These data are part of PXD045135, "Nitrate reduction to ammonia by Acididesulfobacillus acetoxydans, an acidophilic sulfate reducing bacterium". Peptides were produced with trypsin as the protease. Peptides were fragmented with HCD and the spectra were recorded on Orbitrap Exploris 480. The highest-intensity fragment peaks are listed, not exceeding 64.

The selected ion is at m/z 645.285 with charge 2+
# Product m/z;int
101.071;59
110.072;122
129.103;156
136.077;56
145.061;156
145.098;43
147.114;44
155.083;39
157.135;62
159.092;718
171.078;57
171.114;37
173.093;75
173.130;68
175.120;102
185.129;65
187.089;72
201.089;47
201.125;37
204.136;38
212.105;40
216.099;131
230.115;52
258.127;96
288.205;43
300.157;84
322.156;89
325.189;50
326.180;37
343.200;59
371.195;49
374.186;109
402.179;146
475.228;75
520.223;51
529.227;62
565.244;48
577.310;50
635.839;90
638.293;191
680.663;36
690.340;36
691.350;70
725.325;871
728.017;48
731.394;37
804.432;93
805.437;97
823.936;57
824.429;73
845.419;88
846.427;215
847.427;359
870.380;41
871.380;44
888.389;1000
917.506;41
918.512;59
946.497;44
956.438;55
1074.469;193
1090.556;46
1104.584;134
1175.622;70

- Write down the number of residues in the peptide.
  A total of 11 residues.

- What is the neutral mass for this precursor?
  The expression (m/z − 1.00728) × 2 evaluates to 1288.555 Da.

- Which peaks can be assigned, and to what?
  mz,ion
175.12,y1 +R
475.23,y4 +NGE
638.29,y5 +Y
725.33,y6 +S
888.39,y7 +Y
1074.47,y8 +W
145.06,b2 +SG
216.10,b3 +A
402.18,b4 +W
565.24,b5 +Y
870.38,y7-H2O
529.23,y8-NH3 2+
374.19,a4
258.13,int. AW
136.08,imm Y
159.09,imm W
871.38,y7-H2O isotope

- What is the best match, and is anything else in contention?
  SGAWYSYNGER
Chance of being right: 0.99

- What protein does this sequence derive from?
  Protein RecA (recA, A0A8S0WQA3), residues 288 to 298.

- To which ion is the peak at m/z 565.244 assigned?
  The peak at m/z 565.244 belongs to b5, i.e. the first 5 residues (SGAWY), charge 1+.

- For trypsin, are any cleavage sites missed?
  Missed cleavages: none.

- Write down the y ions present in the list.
  y1, y4, y5, y6, y7 and y8.